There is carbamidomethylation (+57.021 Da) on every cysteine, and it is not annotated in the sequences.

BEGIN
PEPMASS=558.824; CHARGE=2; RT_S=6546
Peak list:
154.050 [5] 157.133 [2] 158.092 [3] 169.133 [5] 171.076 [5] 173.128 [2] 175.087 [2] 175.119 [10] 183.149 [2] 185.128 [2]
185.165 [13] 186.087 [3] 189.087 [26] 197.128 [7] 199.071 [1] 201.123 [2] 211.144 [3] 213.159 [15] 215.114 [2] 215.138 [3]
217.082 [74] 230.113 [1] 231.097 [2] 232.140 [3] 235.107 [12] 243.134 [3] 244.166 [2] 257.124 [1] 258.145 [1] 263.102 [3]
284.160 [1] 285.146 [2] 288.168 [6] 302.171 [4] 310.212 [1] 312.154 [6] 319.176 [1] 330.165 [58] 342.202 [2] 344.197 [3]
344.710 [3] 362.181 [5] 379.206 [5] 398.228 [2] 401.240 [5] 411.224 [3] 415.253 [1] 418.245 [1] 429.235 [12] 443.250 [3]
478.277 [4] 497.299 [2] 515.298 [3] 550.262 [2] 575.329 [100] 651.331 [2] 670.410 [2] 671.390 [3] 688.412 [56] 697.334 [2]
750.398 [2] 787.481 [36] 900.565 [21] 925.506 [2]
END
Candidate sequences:
1) SELVLPVFGR 99%
Modified residues: none
Matched intensity: 87%
Cleavages seen: 8 of 9
From protein: GAF domain-containing protein (SPO3405, Q5LN07)
Location: 105-114
Ion assignments:
y1 +R: 175.12
y2 +G: 232.14
y3 +F: 379.21
y4 +V: 478.28
y5 +P: 575.33
y5^2: 288.17
y6 +L: 688.41
y6^2: 344.71
y7 +V: 787.48
y8 +L: 900.57
b2 +SE: 217.08
b3 +L: 330.17
b4 +V: 429.24
y1-NH3: 158.09
y2-NH3: 215.11
y3-NH3: 362.18
y6-NH3: 671.39
b2-H2O: 199.07
b3-H2O: 312.15
b4-H2O: 411.22
a2: 189.09
a3: 302.17
a4: 401.24
PV-CO internal: 169.13
LP-CO internal: 183.15
LV-CO internal: 185.17
PV internal: 197.13
LP internal: 211.14
LV internal: 213.16
EL-CO internal: 215.14
EL internal: 243.13
VLP internal: 310.21
ELV internal: 342.20
PVF internal: 344.20

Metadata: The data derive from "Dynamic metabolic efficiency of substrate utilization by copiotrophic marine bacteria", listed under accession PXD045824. The study's record names Alteromonas macleodii and Ruegeria pomeroyi DSS-3. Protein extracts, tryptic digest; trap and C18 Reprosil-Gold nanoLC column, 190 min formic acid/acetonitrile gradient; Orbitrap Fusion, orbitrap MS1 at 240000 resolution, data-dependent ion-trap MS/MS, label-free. Protease: trypsin. The measurements were made on Orbitrap Fusion.